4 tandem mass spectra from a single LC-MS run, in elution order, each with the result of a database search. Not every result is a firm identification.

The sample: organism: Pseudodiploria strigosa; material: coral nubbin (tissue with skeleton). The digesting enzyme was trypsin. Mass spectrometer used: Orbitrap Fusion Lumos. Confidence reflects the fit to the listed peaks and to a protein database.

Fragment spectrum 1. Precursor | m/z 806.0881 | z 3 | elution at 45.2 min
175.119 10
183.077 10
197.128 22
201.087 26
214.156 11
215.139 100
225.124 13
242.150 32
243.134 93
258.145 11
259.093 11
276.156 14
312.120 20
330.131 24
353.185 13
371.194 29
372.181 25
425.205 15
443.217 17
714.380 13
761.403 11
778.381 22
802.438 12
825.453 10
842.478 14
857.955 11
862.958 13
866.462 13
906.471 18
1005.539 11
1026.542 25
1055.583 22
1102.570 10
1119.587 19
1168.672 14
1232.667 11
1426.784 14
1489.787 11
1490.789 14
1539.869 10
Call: LEEAELQIEQLNVKNM[Oxidation]QLEK isolated at M+1
Est. probability: 95%
Close rivals: none
Modifications: oxidation on M16 | Chemical formula: C103H175N27O37S | Backbone bonds with an ion: 10 of 19 | Neutral mass: 2415.242 Da (M+1 peak)
What each peak is:
183.08: internal EA-H2O
201.09: internal EA
214.16: internal LQ-CO
215.14: a2
225.12: b2-H2O
242.15: internal LQ
243.13: b2
258.15: y2-H2O
259.09: internal EE
276.16: y2
312.12: internal EEA-H2O
330.13: internal EEA
353.19: internal ELQ-H2O
371.19: internal ELQ
372.18: b3
425.21: b4-H2O
443.22: b4
714.38: y6-CH4SO
778.38: y6
842.48: y7-CH4SO
906.47: y7
1005.54: y8
1055.58: y9-CH4SO
1102.57: y9-NH3
1119.59: y9
1168.67: y10-CH4SO
1232.67: y10
1489.79: y12
1490.79: y12 iso1

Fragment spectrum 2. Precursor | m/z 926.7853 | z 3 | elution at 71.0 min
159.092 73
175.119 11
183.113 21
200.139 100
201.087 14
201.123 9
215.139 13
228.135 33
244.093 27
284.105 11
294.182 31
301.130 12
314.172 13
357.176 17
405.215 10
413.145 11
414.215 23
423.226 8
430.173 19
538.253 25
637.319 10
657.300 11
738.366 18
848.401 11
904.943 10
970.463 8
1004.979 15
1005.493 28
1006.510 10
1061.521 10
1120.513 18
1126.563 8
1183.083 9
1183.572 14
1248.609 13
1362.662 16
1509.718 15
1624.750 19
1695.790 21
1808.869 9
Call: NLWNEIAELADFNKDGE[Dehydrated]VTVDEFK
Est. probability: 85%
Close rivals: none
Modifications: dehydration on E17 | Chemical formula: C125H184N30O42 | Error: +5.6 ppm | Backbone bonds with an ion: 17 of 23 | Neutral mass: 2777.334 Da
What each peak is:
159.09: immonium W
183.11: internal VT-H2O
200.14: a2
201.09: internal AE
201.12: internal VT
228.14: b2
244.09: internal NE
294.18: y2
301.13: internal WN
314.17: internal EIA
357.18: internal NEI
405.22: y3-H2O
414.22: b3
423.23: y3
430.17: internal WNE
538.25: y4
637.32: y5
657.30: b5
738.37: y6
848.40: y15²⁺
904.94: y16²⁺
970.46: b8
1004.98: y18²⁺
1005.49: y9
1061.52: y19²⁺
1120.51: y10
1183.08: y21²⁺
1248.61: y11
1362.66: y12
1509.72: y13
1624.75: y14
1695.79: y15
1808.87: y16

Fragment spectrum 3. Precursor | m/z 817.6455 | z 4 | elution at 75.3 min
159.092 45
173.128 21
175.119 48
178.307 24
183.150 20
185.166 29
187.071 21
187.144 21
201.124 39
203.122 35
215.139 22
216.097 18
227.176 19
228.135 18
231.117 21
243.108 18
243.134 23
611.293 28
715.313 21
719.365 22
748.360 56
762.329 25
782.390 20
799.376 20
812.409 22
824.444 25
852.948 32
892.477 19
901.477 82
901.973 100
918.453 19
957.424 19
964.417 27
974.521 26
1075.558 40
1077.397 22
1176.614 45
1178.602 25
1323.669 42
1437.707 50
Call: MVSDSELDSMLADAPGPINFTTLLHMFASR isolated at M+1
Est. probability: 90%
Close rivals: none
Modifications: none | Chemical formula: C142H224N36O46S3 | Backbone bonds with an ion: 13 of 29 | Neutral mass: 3266.553 Da (M+1 peak)
What each peak is:
175.12: y1
187.07: internal AD
187.14: internal TL-CO
203.12: a2
215.14: internal TL
227.18: internal LL
228.14: internal IN
231.12: b2
243.13: internal EL
611.29: y5
719.37: y12²⁺
748.36: y6
762.33: b7
824.44: y14²⁺
852.95: y15²⁺
892.48: y16-H2O²⁺
901.48: y16²⁺
901.97: y16²⁺ iso1
974.52: y8
1075.56: y9
1176.61: y10
1323.67: y11
1437.71: y12

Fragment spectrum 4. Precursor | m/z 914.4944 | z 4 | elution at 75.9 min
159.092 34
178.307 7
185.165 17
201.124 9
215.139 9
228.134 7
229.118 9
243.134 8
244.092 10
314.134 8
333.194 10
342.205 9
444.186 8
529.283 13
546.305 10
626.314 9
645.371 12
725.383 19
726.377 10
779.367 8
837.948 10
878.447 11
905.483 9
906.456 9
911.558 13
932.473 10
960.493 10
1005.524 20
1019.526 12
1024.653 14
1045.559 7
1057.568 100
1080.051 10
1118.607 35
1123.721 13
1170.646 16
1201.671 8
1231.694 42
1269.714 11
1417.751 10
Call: IVGGLGREYIIWQEVVDNN[Deamidated]VQVLPDTVVNVWK isolated at M+2
Est. probability: 20%
Close rivals: IVGGLGREYIIWQEVVDN[Deamidated]NVQVLPDTVVNVWK isolated at M+2 [20%]; IVGGLGREYIIWQEVVDNNVQVLPDTVVNVWK isolated at M+3 [10%]; IVGGLGREYIIWQ[Deamidated]EVVDNNVQVLPDTVVNVWK isolated at M+2 [5%]
The 1 Da shift has two readings: isotope or deamidation.
Neutral mass: 3653.948 Da (M+2 peak)
What each peak is for the first candidate:
159.09: immonium W
185.17: a2
228.13: internal GGL
314.13: internal PDT
333.19: y2
444.19: internal WQE
529.28: y9²⁺
546.31: y4
626.31: internal PDTVVN
645.37: y5
1057.57: y9
1170.65: y10
1269.71: y11